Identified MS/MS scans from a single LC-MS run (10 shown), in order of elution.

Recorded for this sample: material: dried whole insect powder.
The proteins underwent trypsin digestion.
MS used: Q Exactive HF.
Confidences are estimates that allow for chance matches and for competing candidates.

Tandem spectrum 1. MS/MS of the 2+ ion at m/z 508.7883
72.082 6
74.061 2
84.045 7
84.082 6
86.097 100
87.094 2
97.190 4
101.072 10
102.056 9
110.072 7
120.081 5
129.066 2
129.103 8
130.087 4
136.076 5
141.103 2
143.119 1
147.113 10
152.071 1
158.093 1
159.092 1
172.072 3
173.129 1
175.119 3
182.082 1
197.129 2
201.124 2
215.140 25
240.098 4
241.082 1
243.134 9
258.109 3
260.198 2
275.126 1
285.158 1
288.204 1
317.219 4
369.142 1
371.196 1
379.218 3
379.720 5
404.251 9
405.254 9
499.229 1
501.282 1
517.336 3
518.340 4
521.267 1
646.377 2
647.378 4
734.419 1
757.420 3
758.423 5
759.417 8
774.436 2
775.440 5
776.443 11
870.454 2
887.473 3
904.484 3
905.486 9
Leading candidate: LEQEISGLK
Confidence in the match: high, 99%
Chemical formula: C44H77N11O16 | Theoretical neutral mass: 1015.5550 Da
Matched peaks: {"Imm-L/I": 86.097, "a2+": 215.140, "y1+": 147.113, "Imm-Q": 101.072, "b2+": 243.134, "Imm-E": 102.056, "y4+": 404.251, "y1-H2O+": 129.103, "Imm-E-H2O": 84.045, "Imm-K-NH3": 84.082, "y3+": 317.219, "y1-NH3+": 130.087, "int. EQ-H2O": 240.098, "y5+": 517.336, "int. EQ": 258.109, "y6+": 646.377, "y7+": 774.436, "y2+": 260.198, "int. IS": 201.124, "b8+": 870.454, "b3+": 371.196, "int. IS-CO": 173.129}

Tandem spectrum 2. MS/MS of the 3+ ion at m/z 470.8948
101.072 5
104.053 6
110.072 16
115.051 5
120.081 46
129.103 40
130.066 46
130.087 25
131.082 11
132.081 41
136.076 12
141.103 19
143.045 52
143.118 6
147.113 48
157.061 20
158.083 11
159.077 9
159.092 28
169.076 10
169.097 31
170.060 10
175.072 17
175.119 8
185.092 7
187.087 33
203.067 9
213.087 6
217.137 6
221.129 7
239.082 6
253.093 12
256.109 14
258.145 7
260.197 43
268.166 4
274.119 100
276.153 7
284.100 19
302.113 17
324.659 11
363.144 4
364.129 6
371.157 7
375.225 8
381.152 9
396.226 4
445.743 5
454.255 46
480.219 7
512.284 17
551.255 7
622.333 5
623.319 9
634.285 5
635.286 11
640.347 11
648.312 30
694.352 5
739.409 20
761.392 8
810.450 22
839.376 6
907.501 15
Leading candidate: DWSDPAVQHDIK
Confidence in the match: high, 99%
Chemical formula: C62H91N17O21 | Theoretical neutral mass: 1409.6575 Da
Matched peaks: {"a2+": 274.119, "y1+": 147.113, "y8++": 454.255, "y2+": 260.197, "y1-H2O+": 129.103, "int. PA": 169.097, "int. PAVQHD": 648.312, "Imm-W": 159.092, "y1-NH3+": 130.087, "y7+": 810.450, "y6+": 739.409, "int. PA-CO": 141.103, "b2-H2O+": 284.100, "int. SD-CO": 175.072, "y4+": 512.284, "b2+": 302.113, "Imm-H": 110.072, "y8+": 907.501, "int. HD": 253.093, "y5+": 640.347, "int. SD": 203.067, "y5-NH3+": 623.319, "int. QHD": 381.152, "y3+": 375.225, "int. SDPA": 371.157, "int. VQHD": 480.219, "int. DP-CO": 185.092, "int. DP": 213.087, "y8-NH3++": 445.743, "Imm-Q": 101.072, "y5-H2O+": 622.333, "int. PAV": 268.166, "int. PAVQ": 396.226}

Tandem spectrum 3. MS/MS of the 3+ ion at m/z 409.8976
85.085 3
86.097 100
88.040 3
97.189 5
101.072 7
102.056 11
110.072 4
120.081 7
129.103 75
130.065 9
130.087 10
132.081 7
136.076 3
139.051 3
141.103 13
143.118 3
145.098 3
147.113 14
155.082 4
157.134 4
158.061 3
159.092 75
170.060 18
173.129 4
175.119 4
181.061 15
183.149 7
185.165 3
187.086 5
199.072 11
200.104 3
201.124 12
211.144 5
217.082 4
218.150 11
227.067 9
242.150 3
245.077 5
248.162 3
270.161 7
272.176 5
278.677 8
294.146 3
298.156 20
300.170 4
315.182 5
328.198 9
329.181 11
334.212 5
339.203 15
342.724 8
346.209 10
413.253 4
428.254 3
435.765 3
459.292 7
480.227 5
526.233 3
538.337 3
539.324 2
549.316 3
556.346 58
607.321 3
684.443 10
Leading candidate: EDLWKPLQAK
Confidence in the match: high, 99%
Chemical formula: C57H90N14O16 | Theoretical neutral mass: 1226.6659 Da
Matched peaks: {"Imm-L/I": 86.097, "y1-H2O+": 129.103, "Imm-W": 159.092, "y5+": 556.346, "int. PLQ": 339.203, "y1+": 147.113, "y2-NH3+": 201.124, "a1+": 102.056, "y2+": 218.150, "y3-NH3+": 329.181, "y1-NH3+": 130.087, "y3+": 346.209, "y6+": 684.443, "b2-H2O+": 227.067, "y3-H2O+": 328.198, "y5++": 278.677, "y6++": 342.724, "int. PL-CO": 183.149, "y4+": 459.292, "Imm-Q": 101.072, "y5-NH3++": 270.161, "int. WK": 315.182, "y6-NH3++": 334.212, "b2+": 245.077, "int. LW-CO": 272.176, "int. PL": 211.144, "int. LW": 300.170, "a2+": 217.082, "b4-H2O+": 526.233, "int. QA": 200.104, "Imm-D": 88.040, "y7++": 435.765, "int. LQ": 242.150, "y5-NH3+": 539.324}

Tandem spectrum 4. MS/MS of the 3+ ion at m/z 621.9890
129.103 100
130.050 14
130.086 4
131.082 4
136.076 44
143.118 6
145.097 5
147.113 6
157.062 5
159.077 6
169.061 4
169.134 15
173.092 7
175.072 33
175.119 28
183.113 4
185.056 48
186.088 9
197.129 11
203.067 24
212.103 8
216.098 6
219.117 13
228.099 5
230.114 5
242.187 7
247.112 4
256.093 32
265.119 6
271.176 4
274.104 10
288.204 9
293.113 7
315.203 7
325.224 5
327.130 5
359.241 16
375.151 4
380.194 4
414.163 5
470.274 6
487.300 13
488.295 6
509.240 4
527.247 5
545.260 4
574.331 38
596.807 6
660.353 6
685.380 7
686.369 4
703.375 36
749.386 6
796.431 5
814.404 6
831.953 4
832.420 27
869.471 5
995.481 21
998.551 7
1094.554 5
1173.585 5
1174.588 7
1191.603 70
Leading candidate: DSATGLKPVYEESQALR
Confidence in the match: high, 99%
Chemical formula: C80H130N22O29 | Theoretical neutral mass: 1862.9374 Da
Matched peaks: {"y10+": 1191.603, "b2-H2O+": 185.056, "Imm-Y": 136.076, "y5+": 574.331, "y6+": 703.375, "a2+": 175.072, "b3-H2O+": 256.093, "y1+": 175.119, "y7+": 832.420, "b2+": 203.067, "y8+": 995.481, "y3+": 359.241, "int. PV-CO": 169.134, "y4+": 487.300, "int. PV": 197.129, "b3+": 274.104, "y2+": 288.204, "int. ATG-H2O": 212.103, "int. YE": 293.113, "int. LK": 242.187, "y10-H2O+ iso1": 1174.588, "int. AT": 173.092, "int. YE-CO": 265.119, "y11++": 660.353, "y4-NH3+": 470.274, "int. SQ": 216.098, "y7-H2O+": 814.404, "int. SA": 159.077, "b9+": 869.471, "y10-H2O+": 1173.585, "int. ATG": 230.114, "int. KPV": 325.224, "b5-H2O+": 414.163, "b6-H2O+": 527.247, "int. AT-CO": 145.097, "y9+": 1094.554, "y2-NH3+": 271.176, "b4+": 375.151, "b6+": 545.260, "int. SA-CO": 131.082}

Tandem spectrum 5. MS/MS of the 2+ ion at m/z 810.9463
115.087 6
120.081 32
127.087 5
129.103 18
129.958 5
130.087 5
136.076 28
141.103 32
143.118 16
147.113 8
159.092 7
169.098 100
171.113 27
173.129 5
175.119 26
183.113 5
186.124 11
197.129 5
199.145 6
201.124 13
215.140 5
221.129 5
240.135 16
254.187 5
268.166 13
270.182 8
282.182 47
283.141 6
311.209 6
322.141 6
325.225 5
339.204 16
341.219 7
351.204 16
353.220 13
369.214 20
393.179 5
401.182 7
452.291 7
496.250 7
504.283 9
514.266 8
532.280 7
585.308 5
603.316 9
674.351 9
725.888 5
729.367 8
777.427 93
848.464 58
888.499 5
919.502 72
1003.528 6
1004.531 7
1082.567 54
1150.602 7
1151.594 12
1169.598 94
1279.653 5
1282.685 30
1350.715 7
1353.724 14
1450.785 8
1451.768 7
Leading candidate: VAPALSYAAPALSYAR
Confidence in the match: high, 99%
Chemical formula: C75H117N19O21 | Theoretical neutral mass: 1619.8671 Da
Matched peaks: {"int. AP": 169.098, "y11+": 1169.598, "y7+": 777.427, "y9+": 919.502, "y8+": 848.464, "y10+": 1082.567, "int. PAL": 282.182, "int. AP-CO": 141.103, "y12+": 1282.685, "Imm-Y": 136.076, "b2+": 171.113, "y1+": 175.119, "int. PALS": 369.214, "b4+": 339.204, "int. APA": 240.135, "a2+": 143.118, "y13+": 1353.724, "b3+": 268.166, "int. LS": 201.124, "int. APAL": 353.220, "y11-H2O+": 1151.594, "int. PALSYA": 603.316, "y14+": 1450.785, "int. PALSY": 532.280, "y4+": 496.250, "b5+": 452.291, "int. SYA": 322.141, "a4+": 311.209, "y11++": 585.308, "y14++": 725.888, "int. LS-CO": 173.129, "int. LS-H2O": 183.113, "int. SYAA": 393.179}

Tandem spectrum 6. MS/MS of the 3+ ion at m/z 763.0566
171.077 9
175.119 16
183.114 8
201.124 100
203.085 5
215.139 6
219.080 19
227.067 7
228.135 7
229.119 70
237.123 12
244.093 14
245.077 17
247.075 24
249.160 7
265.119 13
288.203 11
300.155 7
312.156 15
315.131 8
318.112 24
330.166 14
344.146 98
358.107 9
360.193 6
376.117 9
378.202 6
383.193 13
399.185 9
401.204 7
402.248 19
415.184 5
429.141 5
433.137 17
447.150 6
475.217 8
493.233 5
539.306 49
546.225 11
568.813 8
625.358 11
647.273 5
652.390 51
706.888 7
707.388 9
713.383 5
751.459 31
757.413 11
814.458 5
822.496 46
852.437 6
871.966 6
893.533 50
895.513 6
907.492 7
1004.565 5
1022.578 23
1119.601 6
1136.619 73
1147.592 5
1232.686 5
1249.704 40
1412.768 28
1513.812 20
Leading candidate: VEDMADLTYLNEAAVLHNLR
Confidence in the match: high, 99%
Chemical formula: C99H159N27O33S | Theoretical neutral mass: 2286.1314 Da
Matched peaks: {"a2+": 201.124, "b3+": 344.146, "y10+": 1136.619, "b2+": 229.119, "y5+": 652.390, "y8+": 893.533, "y4+": 539.306, "y7+": 822.496, "y11+": 1249.704, "y6+": 751.459, "y12+": 1412.768, "int. DMA": 318.112, "int. DM": 247.075, "y9+": 1022.578, "y13+": 1513.812, "y3+": 402.248, "int. DM-CO": 219.080, "int. ED": 245.077, "int. DMAD": 433.137, "y1+": 175.119, "int. DLT-H2O": 312.156, "int. DLT": 330.166, "int. NE": 244.093, "int. TY": 265.119, "int. TY-CO": 237.123, "y13++": 757.413, "y11++": 625.358, "b5+": 546.225, "y2+": 288.203, "int. EDM-H2O": 358.107, "y12++ iso1": 707.388, "int. EDM": 376.117, "int. NEA": 315.131, "y10++": 568.813, "y12++": 706.888, "int. ADLT": 401.204, "int. ADL": 300.155, "int. LN": 228.135, "int. ED-H2O": 227.067, "int. LTY": 378.202, "int. LTY-H2O": 360.193, "int. LT": 215.139, "y10-NH3+": 1119.601, "y11-NH3+": 1232.686, "int. DLTY": 493.233, "int. MA": 203.085, "y9-H2O+": 1004.565}

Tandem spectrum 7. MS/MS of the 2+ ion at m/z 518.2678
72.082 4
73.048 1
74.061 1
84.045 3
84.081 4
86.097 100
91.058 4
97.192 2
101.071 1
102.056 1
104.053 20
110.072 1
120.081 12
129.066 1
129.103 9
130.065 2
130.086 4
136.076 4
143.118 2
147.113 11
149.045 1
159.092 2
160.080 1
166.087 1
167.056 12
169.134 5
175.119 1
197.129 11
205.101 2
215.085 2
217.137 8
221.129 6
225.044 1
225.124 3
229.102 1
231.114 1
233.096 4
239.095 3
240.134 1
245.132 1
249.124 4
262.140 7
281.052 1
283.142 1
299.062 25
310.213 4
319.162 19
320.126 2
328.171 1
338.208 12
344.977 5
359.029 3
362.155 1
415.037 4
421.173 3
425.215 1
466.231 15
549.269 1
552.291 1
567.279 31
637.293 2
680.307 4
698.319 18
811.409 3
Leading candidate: (pyro)-QLLMTFGDK
Confidence in the match: high, 99%
Chemical formula: C47H74N10O14S | Theoretical neutral mass: 1034.5107 Da
Matched peaks: {"Imm-L/I": 86.097, "y5+": 567.279, "Imm-M": 104.053, "y3+": 319.162, "y6+": 698.319, "y4+": 466.231, "Imm-F": 120.081, "b3+": 338.208, "a2+": 197.129, "y1+": 147.113, "y1-H2O+": 129.103, "int. LM-CO": 217.137, "y2+": 262.140, "int. TF-CO": 221.129, "y1-NH3+": 130.086, "Imm-K-NH3": 84.081, "y6-H2O+": 680.307, "int. TF": 249.124, "int. MT": 233.096, "a3+": 310.213, "b2+": 225.124, "y7+": 811.409, "a1+": 84.045, "int. TFGD": 421.173, "int. FGD": 320.126, "int. MT-H2O": 215.085, "int. MT-CO": 205.101, "int. LM": 245.132, "Imm-Q": 101.071, "y5-H2O+": 549.269, "b5-H2O+": 552.291, "Imm-T": 74.061, "int. TF-H2O": 231.114}

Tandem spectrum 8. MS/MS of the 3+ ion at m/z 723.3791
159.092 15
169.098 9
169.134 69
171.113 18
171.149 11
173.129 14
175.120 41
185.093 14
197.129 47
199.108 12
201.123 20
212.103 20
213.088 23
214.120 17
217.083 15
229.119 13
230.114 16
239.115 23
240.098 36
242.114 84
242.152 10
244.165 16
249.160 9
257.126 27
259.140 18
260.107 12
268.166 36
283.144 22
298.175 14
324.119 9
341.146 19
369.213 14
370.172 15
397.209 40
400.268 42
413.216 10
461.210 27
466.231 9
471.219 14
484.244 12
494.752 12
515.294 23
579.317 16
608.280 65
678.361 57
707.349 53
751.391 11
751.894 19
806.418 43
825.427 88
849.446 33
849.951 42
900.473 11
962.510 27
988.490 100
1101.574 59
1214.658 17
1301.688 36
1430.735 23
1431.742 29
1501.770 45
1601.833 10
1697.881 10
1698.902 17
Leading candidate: (ac)-AQQTPVAESLLYFYDRPK
Confidence in the match: high, 99%
Chemical formula: C100H150N24O30 | Theoretical neutral mass: 2167.0950 Da
Matched peaks: {"y7+": 988.490, "y6+": 825.427, "b2+": 242.114, "int. PV-CO": 169.134, "y8+": 1101.574, "y5+": 678.361, "int. PV": 197.129, "y12+": 1501.770, "y3+": 400.268, "y14++ iso1": 849.951, "int. PVAE": 397.209, "y10+": 1301.688, "int. PVA": 268.166, "y14++": 849.446, "y11+ iso1": 1431.742, "int. QQ": 257.126, "y11+": 1430.735, "y4+": 515.294, "int. QT-H2O": 212.103, "int. SL": 201.123, "y12++ iso1": 751.894, "int. VA": 171.113, "y9+": 1214.658, "a2+": 214.120, "int. QT": 230.114, "y2+": 244.165, "b3+": 370.172, "int. ES": 217.083, "b4+": 471.219, "int. TPVA": 369.213, "int. TPV": 298.175, "int. SL-CO": 173.129, "int. PVAES": 484.244, "y7++": 494.752, "int. TP": 199.108, "y12++": 751.391, "y14+": 1697.881, "y6++": 413.216}

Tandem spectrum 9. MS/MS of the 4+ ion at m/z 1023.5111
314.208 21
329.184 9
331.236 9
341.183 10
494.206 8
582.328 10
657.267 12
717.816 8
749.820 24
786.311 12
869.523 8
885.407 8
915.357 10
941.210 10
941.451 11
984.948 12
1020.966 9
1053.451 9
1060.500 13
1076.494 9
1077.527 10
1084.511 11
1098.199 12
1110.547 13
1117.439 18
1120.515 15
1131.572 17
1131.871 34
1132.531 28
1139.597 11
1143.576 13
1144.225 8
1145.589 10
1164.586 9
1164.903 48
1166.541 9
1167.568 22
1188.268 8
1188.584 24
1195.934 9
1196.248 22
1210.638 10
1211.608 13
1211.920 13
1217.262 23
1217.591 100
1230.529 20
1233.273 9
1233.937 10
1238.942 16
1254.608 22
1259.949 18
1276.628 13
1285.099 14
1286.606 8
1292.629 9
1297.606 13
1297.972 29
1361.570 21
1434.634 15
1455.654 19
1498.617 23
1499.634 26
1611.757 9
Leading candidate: SIIQSAVTLLRPEDSELAQAAQSAIHMLTTEEYGM(ox)DR
Confidence in the match: fairly high, 90%
Chemical formula: C173H284N48O62S2 | Theoretical neutral mass: 4089.9987 Da
Matched peaks: {"y12++": 749.820, "y12+": 1498.617, "y33+++": 1217.262, "y21-H2O++": 1167.568, "y11+": 1361.570, "b3+": 314.208, "y10+": 1230.529, "y9+": 1117.439, "y34+++": 1259.949, "y12-CH4SO+": 1434.634, "y5+": 657.267, "y6+": 786.311, "y17++": 984.948, "y19++": 1084.511, "b6-H2O+": 582.328, "y7+": 915.357, "b32+++": 1145.589, "int. IQS": 329.184, "y10-CH4SO+": 1166.541, "y9-CH4SO+": 1053.451, "y31+++": 1164.586, "y4+": 494.206, "y15++": 885.407}

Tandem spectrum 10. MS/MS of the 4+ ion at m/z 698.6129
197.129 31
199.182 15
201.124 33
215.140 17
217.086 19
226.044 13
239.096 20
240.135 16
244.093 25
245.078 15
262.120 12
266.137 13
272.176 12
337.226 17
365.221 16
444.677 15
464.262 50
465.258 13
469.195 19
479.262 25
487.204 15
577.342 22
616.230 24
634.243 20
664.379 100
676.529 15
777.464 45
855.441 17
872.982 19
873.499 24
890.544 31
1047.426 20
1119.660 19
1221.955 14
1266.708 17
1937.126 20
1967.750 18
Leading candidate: ELDEM(ox)VNEAPGPINFTQLLSLFAAR
Confidence in the match: fairly high, 90%
Chemical formula: C124H195N31O40S | Theoretical neutral mass: 2790.3898 Da
Matched peaks: {"y6+": 664.379, "y4+": 464.262, "y7+": 777.464, "int. LS": 201.124, "y8+": 890.544, "int. NE": 244.093, "int. PGPIN": 479.262, "b5-H2O+": 616.230, "y5+": 577.342, "b9+": 1047.426, "b5+": 634.243, "y16++": 872.982, "y10+": 1119.660, "b4-H2O+": 469.195, "y11+": 1266.708, "a2+": 215.140, "int. PGPI": 365.221, "int. DE": 245.078, "b4+": 487.204, "int. NF": 262.120}